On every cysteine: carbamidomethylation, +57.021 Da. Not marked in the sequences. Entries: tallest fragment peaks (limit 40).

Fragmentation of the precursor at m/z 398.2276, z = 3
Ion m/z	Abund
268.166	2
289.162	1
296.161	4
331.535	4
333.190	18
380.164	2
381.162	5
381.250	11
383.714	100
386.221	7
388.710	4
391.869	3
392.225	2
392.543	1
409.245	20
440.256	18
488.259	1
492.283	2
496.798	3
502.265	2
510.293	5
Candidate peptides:
  EAIITGHPINK: 90%
Molecular formula: C53H89N15O16
Calculated mass: 1191.6612 Da
Intensity explained: 81%
Cleavages seen: 4 of 10
From protein: Putative TrmH family tRNA/rRNA methyltransferase (SAV0531, Q99W72)
Protein positions: 14-24
Protein's organism: Staphylococcus aureus
Neutral mass: 1191.661 Da
Order taken from the database: E1-A2, G6-K11
Peak identities: y7^2+ = 383.71; b4-H2O = 409.25; y8^2+ = 440.26; y6^2+ = 333.19; b5-H2O = 510.29; b3-H2O = 296.16; y9^3+ = 331.54; y9^2+ = 496.80; precursor-H2O^3+ = 392.23

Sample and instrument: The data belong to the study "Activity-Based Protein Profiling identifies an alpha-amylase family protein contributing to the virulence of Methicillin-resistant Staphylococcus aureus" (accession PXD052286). Organism of origin: Staphylococcus aureus. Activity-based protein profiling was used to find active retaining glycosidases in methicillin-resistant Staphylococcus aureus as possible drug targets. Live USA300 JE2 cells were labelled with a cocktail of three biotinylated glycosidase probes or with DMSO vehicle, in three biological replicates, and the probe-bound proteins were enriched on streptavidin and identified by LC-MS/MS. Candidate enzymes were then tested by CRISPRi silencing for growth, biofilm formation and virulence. Experimental condition: strain: USA300 JE2; material: cells; medium: tryptic soy agar with 100 mM MgCl2; time: 24 h growth; extract: streptavidin enrichment of probe-labelled proteins. Protein cleavage by trypsin. Setup: LTQ Orbitrap, CID.